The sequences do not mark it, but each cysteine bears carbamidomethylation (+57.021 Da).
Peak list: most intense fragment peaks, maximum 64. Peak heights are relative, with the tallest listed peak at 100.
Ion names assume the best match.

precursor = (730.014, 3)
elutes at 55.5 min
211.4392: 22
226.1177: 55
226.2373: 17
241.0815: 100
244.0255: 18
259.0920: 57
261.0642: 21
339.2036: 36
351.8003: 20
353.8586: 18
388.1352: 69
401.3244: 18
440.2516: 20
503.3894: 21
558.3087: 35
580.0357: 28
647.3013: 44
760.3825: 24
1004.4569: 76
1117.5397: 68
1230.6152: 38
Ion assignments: [(226.1177, "int. PQ"), (241.0815, "b2-H2O"), (259.0920, "b2"), (339.2036, "int. PQL"), (388.1352, "b3"), (440.2516, "int. TPQL"), (647.3013, "y5"), (760.3825, "y6"), (1004.4569, "y8"), (1117.5397, "y9"), (1230.6152, "y10")]
Candidates:
- [Acetyl]-SEEFPTPQLLDELEDQQK	0.90
PTMs: acetylation on the N-terminus
Share of listed intensity explained: 73%
Source protein: Carrier protein YMC2, mitochondrial (YMC2, P38087)
Position in protein: 2-19
Precursor neutral mass: 2187.020 Da
Order taken from the database: S1-E2, F4-Q8, D11-E12, E14-K18

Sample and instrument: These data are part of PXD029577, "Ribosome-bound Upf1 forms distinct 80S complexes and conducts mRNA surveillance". Sample origin: Saccharomyces cerevisiae. The sample: method: Orbitrap Fusion Lumos, C-terminal FLAG tag dataset. Protease used: trypsin.